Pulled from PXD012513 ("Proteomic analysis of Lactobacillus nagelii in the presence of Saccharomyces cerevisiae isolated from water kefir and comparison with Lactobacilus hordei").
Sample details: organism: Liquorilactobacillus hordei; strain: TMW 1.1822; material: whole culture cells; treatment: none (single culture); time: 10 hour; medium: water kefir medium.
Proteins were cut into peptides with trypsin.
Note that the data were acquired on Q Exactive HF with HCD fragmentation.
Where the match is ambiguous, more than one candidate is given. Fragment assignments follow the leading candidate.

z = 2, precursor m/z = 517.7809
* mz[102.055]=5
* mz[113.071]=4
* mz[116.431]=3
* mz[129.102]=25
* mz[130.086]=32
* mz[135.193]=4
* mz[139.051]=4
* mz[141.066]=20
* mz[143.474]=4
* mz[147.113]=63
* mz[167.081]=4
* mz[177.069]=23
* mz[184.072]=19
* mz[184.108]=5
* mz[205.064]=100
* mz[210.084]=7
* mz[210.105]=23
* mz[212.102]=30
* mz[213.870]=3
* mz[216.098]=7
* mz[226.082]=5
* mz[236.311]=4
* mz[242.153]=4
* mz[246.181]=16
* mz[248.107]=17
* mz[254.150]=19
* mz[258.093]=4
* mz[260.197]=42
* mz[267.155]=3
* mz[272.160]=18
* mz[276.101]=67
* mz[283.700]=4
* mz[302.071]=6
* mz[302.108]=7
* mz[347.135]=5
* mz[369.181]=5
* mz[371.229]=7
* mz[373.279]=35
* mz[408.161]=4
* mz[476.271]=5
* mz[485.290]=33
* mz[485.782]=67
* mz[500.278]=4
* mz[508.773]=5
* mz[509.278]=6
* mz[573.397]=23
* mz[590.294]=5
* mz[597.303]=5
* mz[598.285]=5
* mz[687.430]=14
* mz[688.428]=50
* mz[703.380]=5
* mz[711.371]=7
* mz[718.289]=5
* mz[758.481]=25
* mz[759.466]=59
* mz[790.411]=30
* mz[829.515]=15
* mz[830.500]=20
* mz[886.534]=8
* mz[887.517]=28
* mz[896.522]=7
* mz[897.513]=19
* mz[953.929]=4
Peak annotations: 205.06 (b2) | 276.10 (b3) | 485.78 (parent-CH4SO 2+) | 147.11 (y1) | 759.47 (y7) | 688.43 (y6) | 260.20 (y2) | 373.28 (y3) | 130.09 (y1-NH3) | 212.10 (b3-CH4SO) | 887.52 (y9) | 129.10 (y1-H2O) | 573.40 (y5) | 177.07 (a2) | 141.07 (b2-CH4SO) | 830.50 (y8) | 248.11 (a3) | 371.23 (y7-H2O 2+) | 711.37 (b8-CH4SO) | 598.29 (b7-CH4SO) | 347.14 (b4) | 508.77 (parent-H2O 2+) | 258.09 (b3-H2O)
Matches:
- M[Oxidation]GAAN[Deamidated]SILIK (99%)
Mods: oxidation on M1 and deamidation on N5 | Formula: C44H79N11O15S | Calculated monoisotopic mass: 1033.5478 Da | Error: -0.5 ppm | Explained intensity: 66% | Bonds covered: 8 of 9 | Source protein: Enolase (eno, A0A3S6QN75) | Residues: 331-340 | Protein's organism: Liquorilactobacillus hordei